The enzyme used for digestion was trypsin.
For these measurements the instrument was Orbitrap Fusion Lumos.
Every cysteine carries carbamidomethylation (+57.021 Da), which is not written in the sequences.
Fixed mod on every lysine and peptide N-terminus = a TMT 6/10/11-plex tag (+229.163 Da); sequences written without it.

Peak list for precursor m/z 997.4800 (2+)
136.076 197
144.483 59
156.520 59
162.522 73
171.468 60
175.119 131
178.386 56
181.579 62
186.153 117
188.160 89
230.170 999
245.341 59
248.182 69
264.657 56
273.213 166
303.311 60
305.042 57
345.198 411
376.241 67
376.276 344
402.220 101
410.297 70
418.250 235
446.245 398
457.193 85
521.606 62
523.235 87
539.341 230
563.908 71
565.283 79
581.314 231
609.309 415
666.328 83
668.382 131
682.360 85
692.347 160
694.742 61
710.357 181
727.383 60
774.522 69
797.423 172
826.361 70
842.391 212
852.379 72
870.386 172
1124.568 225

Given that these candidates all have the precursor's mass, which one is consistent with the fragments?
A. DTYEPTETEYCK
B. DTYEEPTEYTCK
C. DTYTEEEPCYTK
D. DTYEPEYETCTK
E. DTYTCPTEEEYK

Which one? E, DTYTCPTEEEYK.

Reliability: high
Fragment assignments:
230.170	intact tag
609.309	b3
345.198	b1
446.245	b2
376.276	y1
418.250	a2
581.314	a3
539.341	y2
1124.568	y7
842.391	a5
136.076	imm. Y
710.357	b4
797.423	y4
870.386	b5
692.347	b4-H2O
668.382	y3
457.193	internal PTEE
682.360	a4
852.379	b5-H2O